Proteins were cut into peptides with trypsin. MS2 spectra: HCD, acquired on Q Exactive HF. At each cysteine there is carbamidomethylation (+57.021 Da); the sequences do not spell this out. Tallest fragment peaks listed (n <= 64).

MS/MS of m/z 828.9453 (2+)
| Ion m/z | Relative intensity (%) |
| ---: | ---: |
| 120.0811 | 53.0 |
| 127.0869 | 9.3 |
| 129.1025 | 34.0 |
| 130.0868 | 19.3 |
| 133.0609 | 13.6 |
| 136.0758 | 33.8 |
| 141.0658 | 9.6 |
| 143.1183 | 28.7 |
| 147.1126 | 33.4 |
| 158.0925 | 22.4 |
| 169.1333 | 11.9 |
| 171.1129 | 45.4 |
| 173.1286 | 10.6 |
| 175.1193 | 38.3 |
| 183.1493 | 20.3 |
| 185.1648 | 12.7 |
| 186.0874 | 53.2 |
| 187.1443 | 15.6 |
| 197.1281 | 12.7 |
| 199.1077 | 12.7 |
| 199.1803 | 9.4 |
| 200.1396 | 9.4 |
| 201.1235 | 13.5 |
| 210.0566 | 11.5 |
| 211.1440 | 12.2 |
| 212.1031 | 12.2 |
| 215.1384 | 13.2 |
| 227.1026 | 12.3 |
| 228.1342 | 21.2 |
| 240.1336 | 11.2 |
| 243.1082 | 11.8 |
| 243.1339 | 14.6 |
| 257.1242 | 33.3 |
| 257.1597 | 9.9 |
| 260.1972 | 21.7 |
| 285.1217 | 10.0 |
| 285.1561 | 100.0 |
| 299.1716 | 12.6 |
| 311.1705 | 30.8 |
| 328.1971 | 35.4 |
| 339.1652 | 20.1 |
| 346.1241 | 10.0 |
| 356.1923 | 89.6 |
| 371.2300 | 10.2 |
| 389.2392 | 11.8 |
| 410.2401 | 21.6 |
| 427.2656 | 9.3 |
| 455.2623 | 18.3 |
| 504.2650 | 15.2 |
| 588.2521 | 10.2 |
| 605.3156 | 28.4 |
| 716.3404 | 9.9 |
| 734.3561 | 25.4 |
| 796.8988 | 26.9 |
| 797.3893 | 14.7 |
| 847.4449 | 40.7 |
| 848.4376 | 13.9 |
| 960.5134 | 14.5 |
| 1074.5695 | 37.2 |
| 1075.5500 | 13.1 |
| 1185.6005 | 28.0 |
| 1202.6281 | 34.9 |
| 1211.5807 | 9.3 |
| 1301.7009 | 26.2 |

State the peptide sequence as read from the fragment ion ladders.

Since the precursor at m/z 828.9453 has charge 2+, its neutral mass is 1655.876 Da.

y series, read from the C-terminus, starting from water plus a proton (19.018):
y1 147.1126: +128.0948 = K
y2 260.1972: +113.0846 = L/I
y3 389.2392: +129.0420 = E
y4 504.2650: +115.0258 = D
y5 605.3156: +101.0506 = T
y6 734.3561: +129.0405 = E
y7 847.4449: +113.0888 = L/I
y8 960.5134: +113.0685 = L/I
y9 1074.5695: +114.0561 = N
y10 1202.6281: +128.0586 = Q
y11 1301.7009: +99.0728 = V
Subtract the last y ion from the whole peptide (MH+): 355.18 = an open gap

Series: b; read from: N-terminus; start: a proton (1.007):
b2 171.1129: +170.1056 = a gap that may be A + V, or G + L/I (this step gives no order)
b3 285.1561: +114.0432 = N
b4 356.1923: +71.0362 = A
b5 455.2623: +99.0700 = V

Putting the steps together: {170.1056}NAVQNLLETDELK. This is not a full sequence. I and L are not distinguished.

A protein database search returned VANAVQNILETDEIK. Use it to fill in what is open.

170.1056: VA, 170.106 by calculation
Total: 1655.873 Da calculated, 1655.876 Da from the precursor.

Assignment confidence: 0.99
Peak labels: y1-18 (129.1025); y1-17 (130.0868); a2 (143.1183); y1 (147.1126); int(AN-28) (158.0925); b2 (171.1129); int(AN) (186.0874); int(VQ-28) (200.1396); int(LE-28) (215.1384); int(VQ) (228.1342); int(QN) (243.1082); int(LE) (243.1339); int(ANA) (257.1242); a3 (257.1597); y2 (260.1972); b3 (285.1561); int(AVQ) (299.1716); a4 (328.1971); b4-17 (339.1652); int(ETD) (346.1241); b4 (356.1923); y3-18 (371.2300); y3 (389.2392); a5 (427.2656); b5 (455.2623); y4 (504.2650); y5 (605.3156); y6-18 (716.3404); y6 (734.3561); y7 (847.4449); y8 (960.5134); y9 (1074.5695); y10-17 (1185.6005); y10 (1202.6281); y11 (1301.7009)